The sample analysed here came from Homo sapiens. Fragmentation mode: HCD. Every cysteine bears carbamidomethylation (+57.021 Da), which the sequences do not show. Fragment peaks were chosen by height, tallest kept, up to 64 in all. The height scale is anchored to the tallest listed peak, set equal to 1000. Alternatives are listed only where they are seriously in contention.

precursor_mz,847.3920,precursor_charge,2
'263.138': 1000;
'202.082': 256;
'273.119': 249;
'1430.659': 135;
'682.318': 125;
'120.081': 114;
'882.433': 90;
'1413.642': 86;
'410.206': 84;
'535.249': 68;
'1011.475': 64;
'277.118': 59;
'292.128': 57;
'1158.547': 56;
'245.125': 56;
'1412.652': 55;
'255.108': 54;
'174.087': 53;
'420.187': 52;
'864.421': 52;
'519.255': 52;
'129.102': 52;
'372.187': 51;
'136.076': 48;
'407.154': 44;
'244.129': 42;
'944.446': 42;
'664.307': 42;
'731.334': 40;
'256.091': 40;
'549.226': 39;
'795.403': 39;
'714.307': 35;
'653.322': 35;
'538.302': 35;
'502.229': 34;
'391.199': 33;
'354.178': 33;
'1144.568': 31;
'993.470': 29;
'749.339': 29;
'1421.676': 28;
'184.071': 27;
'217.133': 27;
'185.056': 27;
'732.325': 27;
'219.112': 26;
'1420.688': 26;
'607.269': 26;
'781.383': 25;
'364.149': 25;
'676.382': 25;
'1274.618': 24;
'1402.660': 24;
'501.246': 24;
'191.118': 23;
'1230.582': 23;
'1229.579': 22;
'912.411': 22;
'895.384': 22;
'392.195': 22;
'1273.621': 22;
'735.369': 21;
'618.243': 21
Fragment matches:
263.14 y2 +PF
410.21 y3 +F
538.30 y4 +K
653.32 y5 +D
781.38 y6 +Q
944.45 y7 +Y
1144.57 y9 +SL
1273.62 y10 +E
1420.69 y11 +F
202.08 b2 +NS
273.12 b3 +A
420.19 b4 +F
549.23 b5 +E
749.34 b7 +SL
912.41 b8 +Y
1430.66 b12
392.20 y3-H2O
1402.66 y11-H2O
184.07 b2-H2O
185.06 b2-NH3
255.11 b3-H2O
256.09 b3-NH3
618.24 b6-H2O
731.33 b7-H2O
732.33 b7-NH3
895.38 b8-NH3
1412.65 b12-H2O
1413.64 b12-NH3
174.09 a2
245.13 a3
191.12 int(AF-CO)
219.11 int(AF)
244.13 int(DK)
277.12 int(FE)
292.13 int(YQ)
364.15 int(FES)
372.19 int(QDK)
391.20 int(DKF)
407.15 int(YQD)
519.26 int(QDKF)
535.25 int(YQDK)
120.08 F immonium
136.08 Y immonium
1274.62 y10 13C
Best hit: NSAFESLYQDKFPF selected as M+1 90%
PTMs: none
Calculated mass: 1691.7831 Da
Matched intensity: 80%
Protein: U5 small nuclear ribonucleoprotein 200 kDa helicase (SNRNP200, O75643)
Position in protein: 1314-1327
Taxon: Homo sapiens
Measured neutral mass: 1692.769 Da (M+1 peak)